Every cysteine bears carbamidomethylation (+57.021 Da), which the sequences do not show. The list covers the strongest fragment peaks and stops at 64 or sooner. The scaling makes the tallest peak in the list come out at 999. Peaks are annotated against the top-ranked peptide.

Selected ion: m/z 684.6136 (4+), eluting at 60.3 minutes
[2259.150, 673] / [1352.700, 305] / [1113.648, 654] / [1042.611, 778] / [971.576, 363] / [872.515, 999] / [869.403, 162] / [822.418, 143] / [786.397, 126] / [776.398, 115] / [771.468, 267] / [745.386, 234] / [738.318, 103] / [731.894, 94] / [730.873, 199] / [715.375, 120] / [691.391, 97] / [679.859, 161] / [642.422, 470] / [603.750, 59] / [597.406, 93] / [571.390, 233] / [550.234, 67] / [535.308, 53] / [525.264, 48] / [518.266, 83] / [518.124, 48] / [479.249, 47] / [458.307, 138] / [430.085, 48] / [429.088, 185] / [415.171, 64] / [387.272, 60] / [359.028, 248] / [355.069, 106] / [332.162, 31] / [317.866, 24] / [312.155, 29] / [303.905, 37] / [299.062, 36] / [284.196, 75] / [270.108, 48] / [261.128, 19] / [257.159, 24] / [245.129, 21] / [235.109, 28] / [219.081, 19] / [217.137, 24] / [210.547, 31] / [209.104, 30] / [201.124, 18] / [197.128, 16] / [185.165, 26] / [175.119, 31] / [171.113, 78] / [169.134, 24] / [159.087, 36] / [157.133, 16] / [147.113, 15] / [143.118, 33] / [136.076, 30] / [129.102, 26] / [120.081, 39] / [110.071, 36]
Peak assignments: 175.119 -> y1, 387.272 -> y3, 458.307 -> y4, 571.390 -> y5, 642.422 -> y6, 771.468 -> y7, 872.515 -> y8, 971.576 -> y9, 1042.611 -> y10, 1113.648 -> y11, 171.113 -> b2, 518.266 -> b5, 869.403 -> b8, 257.159 -> y2-NH3, 143.118 -> a2, 201.124 -> int. LS, 270.108 -> int. GPD, 284.196 -> int. AIV, 312.155 -> int. PDV, 332.162 -> int. AM[Oxidation]L, 136.076 -> imm Y
Sequence: VAM[Oxidation]LSYSTLGSGAGPDVAAVTEAIAIVR
Confidence: strong
Modified residues: oxidation on M3; Molecular formula: C119H199N31O40S; Matched intensity: 54%; Bonds covered: 13 of 27; Protein match: Phosphate acetyltransferase (PPAR00522_LOCUS16379, A0A7S0VCB8); Position in protein: 450-477; Measured neutral mass: 2734.425 Da

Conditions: Species: Polytomella sp. SAG 198.80. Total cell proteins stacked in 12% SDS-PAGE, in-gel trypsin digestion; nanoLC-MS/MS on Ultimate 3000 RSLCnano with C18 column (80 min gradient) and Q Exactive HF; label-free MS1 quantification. Sample conditions: strain: SAG 198.80; material: cells; medium: HAP medium with acetate (1 gC/L); time: exponential growth phase. Digested with trypsin. The experiment used Q Exactive HF as its mass spectrometer.